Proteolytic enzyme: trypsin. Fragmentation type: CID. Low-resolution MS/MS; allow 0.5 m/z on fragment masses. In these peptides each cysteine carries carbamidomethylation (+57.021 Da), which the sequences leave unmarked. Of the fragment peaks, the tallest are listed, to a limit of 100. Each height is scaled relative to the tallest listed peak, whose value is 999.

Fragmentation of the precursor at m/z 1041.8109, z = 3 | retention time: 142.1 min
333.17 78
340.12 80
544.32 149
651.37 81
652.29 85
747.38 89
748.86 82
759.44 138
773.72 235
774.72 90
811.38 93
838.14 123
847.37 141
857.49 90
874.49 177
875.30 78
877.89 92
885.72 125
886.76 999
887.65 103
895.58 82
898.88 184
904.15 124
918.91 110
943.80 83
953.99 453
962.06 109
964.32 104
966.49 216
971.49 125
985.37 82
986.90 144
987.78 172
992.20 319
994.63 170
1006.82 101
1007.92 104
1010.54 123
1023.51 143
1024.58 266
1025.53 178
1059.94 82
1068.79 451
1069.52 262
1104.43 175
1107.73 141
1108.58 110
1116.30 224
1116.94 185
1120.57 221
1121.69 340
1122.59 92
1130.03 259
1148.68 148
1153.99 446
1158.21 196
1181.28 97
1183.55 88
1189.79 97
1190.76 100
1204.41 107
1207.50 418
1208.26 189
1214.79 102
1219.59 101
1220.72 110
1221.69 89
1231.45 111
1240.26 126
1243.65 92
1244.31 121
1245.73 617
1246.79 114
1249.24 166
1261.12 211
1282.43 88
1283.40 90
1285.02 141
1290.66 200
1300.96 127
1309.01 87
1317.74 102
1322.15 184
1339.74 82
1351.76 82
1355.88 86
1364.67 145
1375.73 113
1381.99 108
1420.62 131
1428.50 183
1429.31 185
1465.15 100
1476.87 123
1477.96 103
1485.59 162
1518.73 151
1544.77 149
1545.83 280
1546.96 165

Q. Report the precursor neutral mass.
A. In daltons, 3122.411, from (m/z − 1.00728) × 3.

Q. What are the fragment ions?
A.
544.32  y(4)
759.44  y(6)
874.49  y(7)
1317.74  y(11)
811.38  b(7)
1544.77  b(13)
1068.79  b(18) 2+
1290.66  b(22) 2+
875.30  y(7) isotope

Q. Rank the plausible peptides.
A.
- HDVSNEESYQELLDFSNELDSQFELK(+8) | very high, 99%

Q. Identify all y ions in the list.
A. y4, y6, y7 and y11.